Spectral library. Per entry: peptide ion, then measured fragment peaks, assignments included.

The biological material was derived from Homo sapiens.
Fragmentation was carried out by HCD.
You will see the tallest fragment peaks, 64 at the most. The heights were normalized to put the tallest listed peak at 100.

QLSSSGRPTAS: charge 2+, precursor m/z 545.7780
- 101.071 3 (a(1))
- 102.300 2
- 106.050 4 (y(1))
- 113.108 2
- 114.111 4
- 120.066 2
- 129.066 10
- 129.103 3
- 134.550 2
- 141.066 2
- 147.077 8 (int. SS-CO)
- 155.703 2
- 157.060 4 (int. SS-H2O)
- 171.113 4 (int. PT-CO)
- 175.072 3 (int. SS)
- 175.119 3
- 177.087 3 (y(2))
- 196.145 35
- 197.129 34
- 199.108 8 (int. PT)
- 214.155 44 (a(2))
- 218.748 2
- 221.505 30
- 224.140 18 (b(2)-H2O)
- 225.123 9 (b(2)-NH3)
- 242.150 11 (b(2))
- 252.136 2
- 263.025 2
- 277.895 2
- 311.171 3 (b(3)-H2O)
- 312.156 8 (b(3)-NH3)
- 318.166 12
- 363.165 4
- 375.187 12 (y(4))
- 381.177 2
- 413.296 3
- 475.225 4
- 492.817 13
- 515.270 2
- 516.815 4
- 519.259 2
- 527.768 11
- 531.290 2 (y(5))
- 536.294 2
- 536.731 3
- 536.774 49 (precursor-H2O 2+)
- 588.311 24 (y(6))
- 675.342 32 (y(7))
- 681.328 2
- 699.344 3 (b(7)-NH3)
- 744.371 3 (y(8)-H2O)
- 762.374 30 (y(8))
- 831.398 4 (y(9)-H2O)
- 849.407 100 (y(9))
- 879.430 2
- 897.439 3 (b(9)-NH3)
- 911.483 2
- 940.485 2
- 962.489 11 (y(10))
- 1051.527 5
- 1088.197 2
Assignment confidence: high

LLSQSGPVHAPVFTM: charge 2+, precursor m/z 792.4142
- 120.081 31 (immonium F)
- 136.075 8
- 143.117 5
- 150.058 31 (y(1))
- 169.133 13 (int. PV-CO)
- 175.119 18
- 176.106 6
- 197.128 8 (int. PV)
- 199.071 7
- 199.180 100 (a(2))
- 201.123 5 (int. LS)
- 216.097 33 (int. SQ)
- 221.127 20 (int. FT-CO)
- 227.175 69 (b(2))
- 249.123 42 (int. FT)
- 251.105 87 (y(2))
- 256.164 7
- 311.168 5
- 314.208 7 (b(3))
- 344.196 7 (int. PVF)
- 369.174 13
- 380.162 13 (y(3)-H2O)
- 398.174 15 (y(3))
- 405.222 7 (int. PVHA)
- 462.242 18
- 480.748 6
- 529.297 5 (b(5))
- 549.278 32
- 594.295 21 (y(5))
- 641.807 6
- 652.298 7
- 666.333 6
- 684.847 68
- 724.292 14
- 745.392 8
- 764.362 25
- 783.393 6
- 801.415 22
- 802.392 26 (y(7))
- 859.505 12
- 891.502 6 (a(9))
- 919.498 18 (b(9))
- 920.488 6
- 927.017 6
- 935.526 34
- 936.030 79
- 959.472 13
- 960.480 31
- 977.493 6
- 990.533 30 (b(10))
- 998.499 23 (y(9))
- 1001.550 6
- 1015.541 18
- 1055.533 26 (y(10))
- 1058.543 15
- 1086.575 12
- 1107.549 21
- 1142.571 27 (y(11))
- 1158.650 6
- 1186.653 35 (b(12))
- 1197.684 13
- 1333.720 20 (b(13))
- 1357.668 31 (y(13))
- 1358.647 20
Assignment confidence: high

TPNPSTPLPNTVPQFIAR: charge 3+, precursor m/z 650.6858
- 101.072 5 (immonium Q)
- 102.056 4
- 104.053 6
- 110.072 9
- 115.087 3
- 120.081 27 (immonium F)
- 129.103 16
- 130.087 6
- 136.076 20
- 143.082 14
- 143.118 5
- 147.113 11
- 159.092 10
- 171.113 5 (a(2))
- 173.129 7 (int. TV-CO)
- 175.119 13 (y(1))
- 183.113 6 (int. TV-H2O)
- 183.150 3 (int. PL-CO)
- 187.072 4
- 187.145 3
- 191.085 8
- 199.108 4 (b(2))
- 201.124 9 (int. TV)
- 203.103 17
- 205.098 3
- 211.145 4 (int. PL)
- 212.103 13 (int. PN)
- 215.139 4
- 222.094 5
- 226.119 6 (int. PQ)
- 227.176 3
- 244.166 4
- 276.135 3 (int. QF)
- 282.182 5
- 285.156 3 (a(3))
- 288.203 5
- 295.141 23 (b(3)-H2O)
- 313.151 11 (b(3))
- 366.214 19 (y(6) 2+)
- 413.204 4
- 441.199 4
- 506.310 6 (y(4))
- 535.287 4
- 551.780 4
- 580.273 7 (b(6)-H2O)
- 598.284 10 (b(6))
- 634.368 4 (y(5))
- 676.326 4
- 731.421 100 (y(6))
- 748.411 15
- 780.426 4 (a(8))
- 790.411 4 (b(8)-H2O)
- 808.421 32 (b(8))
- 830.490 5 (y(7))
- 839.391 9
- 857.486 3
- 861.494 7
- 992.471 4
- 1002.451 15
- 1029.555 3
- 1101.523 4
- 1102.550 7 (b(11)-H2O)
- 1142.628 5 (y(10))
- 1188.557 5
Assignment confidence: high

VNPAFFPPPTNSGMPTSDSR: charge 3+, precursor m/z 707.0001
- 169.096 16 (int. PA)
- 175.118 14 (y(1))
- 214.118 16 (b(2))
- 219.148 13
- 233.164 26
- 254.149 8
- 259.105 6 (int. NSG)
- 261.158 14
- 262.150 42 (y(2))
- 276.133 18
- 284.123 9
- 316.165 19 (int. PAF)
- 331.658 22 (y(6) 2+)
- 359.203 9
- 362.169 20
- 382.208 7 (b(4))
- 383.189 10
- 389.216 16
- 390.213 7
- 463.232 13 (int. PAFF)
- 489.253 5
- 491.256 16
- 496.277 5
- 500.254 6
- 512.249 9 (b(5)-NH3)
- 529.275 8 (b(5))
- 565.253 6 (y(5))
- 569.273 21
- 577.279 6
- 634.288 9
- 638.318 13
- 647.336 8
- 659.318 11 (b(6)-NH3)
- 662.307 100 (y(6))
- 664.794 7 (y(13)-H2O 2+)
- 673.800 30 (y(13) 2+)
- 676.341 19 (b(6))
- 687.657 6
- 702.315 6
- 702.662 6
- 713.320 16 (y(14)-H2O 2+)
- 722.327 32 (y(14) 2+)
- 752.366 28
- 788.427 8
- 793.353 8 (y(7))
- 809.375 23
- 850.371 15 (y(8))
- 862.448 8
- 863.415 6
- 880.423 36
- 916.506 10
- 917.474 12
- 920.412 6
- 937.424 23
- 1027.492 56
- 1029.576 6
- 1046.510 11
- 1050.512 7
- 1051.463 8
- 1138.513 8
- 1155.551 31
- 1165.546 19
- 1249.544 17 (y(12))
- 1346.596 9 (y(13))
Assignment confidence: high

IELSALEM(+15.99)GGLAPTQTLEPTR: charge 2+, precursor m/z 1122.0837
- 175.119 4 (y(1))
- 215.139 5 (a(2))
- 243.134 13 (b(2))
- 254.150 5 (int. LSA-H2O)
- 272.160 5 (int. LSA)
- 312.156 2
- 356.223 4 (b(3))
- 365.182 2
- 373.219 47 (y(3))
- 383.192 12
- 385.245 2 (int. LSAL)
- 390.170 4 (int. LEM(+15.99))
- 401.202 9 (int. ELSA)
- 425.238 2 (b(4)-H2O)
- 469.266 3
- 486.292 3 (a(5))
- 496.276 11 (b(5)-H2O)
- 502.262 15 (y(4))
- 514.287 13 (b(5))
- 530.231 2
- 557.236 3
- 599.376 2 (a(6))
- 615.344 8 (y(5))
- 625.318 4
- 627.375 4 (b(6))
- 643.325 7
- 670.335 3
- 688.334 3
- 716.393 10 (y(6))
- 738.403 2 (b(7)-H2O)
- 756.416 4 (b(7))
- 757.359 2
- 772.354 2
- 775.366 2
- 790.365 3
- 827.424 2 (y(7)-NH3)
- 844.448 4 (y(7))
- 903.450 3 (b(8))
- 945.491 3 (y(8))
- 953.495 3 (b(10)-CH4SO)
- 959.487 3
- 999.481 3 (b(10)-H2O)
- 1017.494 6 (b(10))
- 1024.539 5 (y(9)-H2O)
- 1042.552 100 (y(9))
- 1088.525 3
- 1090.083 2 (precursor-CH4SO 2+)
- 1090.591 4 (precursor-CH4SO 2+ isotope)
- 1105.529 3
- 1112.566 2 (b(11)-H2O)
- 1113.590 47 (y(10))
- 1130.573 5 (b(11))
- 1137.610 2 (b(12)-CH4SO)
- 1183.606 3 (b(12)-H2O)
- 1201.609 6 (b(12))
- 1226.676 7 (y(11))
- 1283.699 10 (y(12))
- 1340.718 24 (y(13))
- 1423.747 5 (y(14)-CH4SO)
- 1487.752 11 (y(14))
- 1552.785 6
- 1616.798 10 (y(15))
- 1729.885 3 (y(16))
- 1800.932 2 (y(17))
Assignment confidence: high

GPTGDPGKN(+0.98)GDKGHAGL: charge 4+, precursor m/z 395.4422
- 110.072 26 (immonium H)
- 115.086 6
- 127.050 10
- 127.087 84 (a(2))
- 129.066 5 (int. AG)
- 129.102 100
- 130.086 10
- 131.081 14 (int. TG-CO)
- 132.102 32 (y(1))
- 143.118 33
- 147.112 15
- 155.081 45 (b(2))
- 159.076 27 (int. TG)
- 171.112 16 (y(2)-H2O)
- 175.119 18
- 186.123 32 (int. GK)
- 189.123 33 (y(2))
- 195.087 12 (int. GH)
- 199.108 11 (int. PT)
- 199.605 7
- 256.092 13 (int. TGD-H2O)
- 256.129 15 (b(3))
- 260.159 11 (y(3))
- 274.102 22 (int. TGD)
- 283.177 22 (int. PGK)
- 312.492 13
- 331.500 5
- 338.183 6
- 340.832 15
- 346.836 11
- 371.156 32 (int. PTGD)
- 377.696 21 (y(8) 2+)
- 384.532 68 (y(12) 3+)
- 398.203 23 (int. DPGK)
- 410.167 14 (b(5)-H2O)
- 420.720 5
- 423.215 14
- 428.175 9 (b(5))
- 432.720 17
- 433.711 11
- 435.208 11 (y(9) 2+)
- 437.711 5
- 446.717 18
- 454.238 14 (y(5))
- 468.238 13
- 482.234 25
- 506.272 9
- 510.746 28
- 519.752 16
- 527.767 27 (y(11) 2+)
- 534.780 35
- 541.284 17
- 566.264 6
- 567.288 13 (y(12)-H2O 2+)
- 569.262 5
- 570.254 13 (int. PGKN(+0.98)GD)
- 576.293 77 (y(12) 2+)
- 582.337 10 (y(6))
- 610.258 11
- 634.325 22
- 681.292 13
- 738.313 6
- 754.382 25 (y(8))
- 869.411 36 (y(9))
Assignment confidence: high